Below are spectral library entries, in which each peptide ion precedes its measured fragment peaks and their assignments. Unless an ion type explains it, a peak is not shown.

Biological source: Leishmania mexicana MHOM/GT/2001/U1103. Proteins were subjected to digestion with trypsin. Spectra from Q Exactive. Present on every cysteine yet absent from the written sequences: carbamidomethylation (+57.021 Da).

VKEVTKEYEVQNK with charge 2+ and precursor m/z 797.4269
129.103 (1000)(y(1)-H2O+) 147.113 (63)(y(1)+) 201.123 (13)(VT internal) 228.171 (222)(b(2)+) 230.150 (47)(TK internal) 244.129 (50)(y(2)-NH3+) 261.156 (294)(y(2)+) 339.203 (75)(b(3)-H2O+)
357.214 (347)(b(3)+) 371.203 (85)(y(3)-H2O+) 372.187 (166)(y(3)-NH3+) 389.216 (102)(y(3)+) 428.285 (14)(a(4)+) 456.283 (47)(b(4)+) 458.261 (51)(KEVT internal) 488.285 (143)(y(4)+)
617.328 (51)(y(5)+) 683.851 (56)(y(11)++) 747.893 (118)(y(12)++) 780.389 (149)(y(6)+) 909.435 (172)(y(7)+) 977.525 (29)(b(8)+) 1037.524 (133)(y(8)+) 1106.558 (87)(b(9)+)
1121.562 (13)(y(9)-NH3+) 1138.575 (258)(y(9)+) 1205.643 (84)(b(10)+) 1237.634 (104)(y(10)+) 1238.637 (104)(y(10)+ 13C) 1333.697 (15)(b(11)+) 1349.660 (34)(y(11)-NH3+) 1366.690 (144)(y(11)+)
ID confidence: very high